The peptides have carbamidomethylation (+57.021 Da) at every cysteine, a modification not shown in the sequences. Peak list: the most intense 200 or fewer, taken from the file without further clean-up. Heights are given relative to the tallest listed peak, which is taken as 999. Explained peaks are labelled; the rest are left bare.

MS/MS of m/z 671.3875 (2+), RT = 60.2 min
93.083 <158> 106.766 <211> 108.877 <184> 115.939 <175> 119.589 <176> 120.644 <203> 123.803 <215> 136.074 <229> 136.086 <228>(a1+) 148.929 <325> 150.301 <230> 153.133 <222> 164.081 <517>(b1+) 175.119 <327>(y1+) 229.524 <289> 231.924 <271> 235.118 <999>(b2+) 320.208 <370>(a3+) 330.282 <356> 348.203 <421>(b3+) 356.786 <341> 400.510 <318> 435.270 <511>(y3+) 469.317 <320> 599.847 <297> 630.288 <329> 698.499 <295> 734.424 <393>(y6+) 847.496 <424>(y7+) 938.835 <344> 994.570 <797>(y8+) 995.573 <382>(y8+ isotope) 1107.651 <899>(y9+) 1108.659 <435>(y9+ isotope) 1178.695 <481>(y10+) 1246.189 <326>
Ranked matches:
1. (+26)-HAIFLAIDIFR: good, 90%
Mods: an acetaldehyde adduct on the N-terminus
Theoretical neutral mass: 1340.7605 Da
Error: -0.0 ppm
Bond coverage: 7 of 10
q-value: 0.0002
Residues the ladder does not order: A6-D8, I9-F10

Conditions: Taxonomy: Prevotella intermedia ATCC 25611 = DSM 20706. The sample: strain: ATCC 25611. Cleavage enzyme: trypsin. Acquisition was done on Orbitrap Fusion Lumos.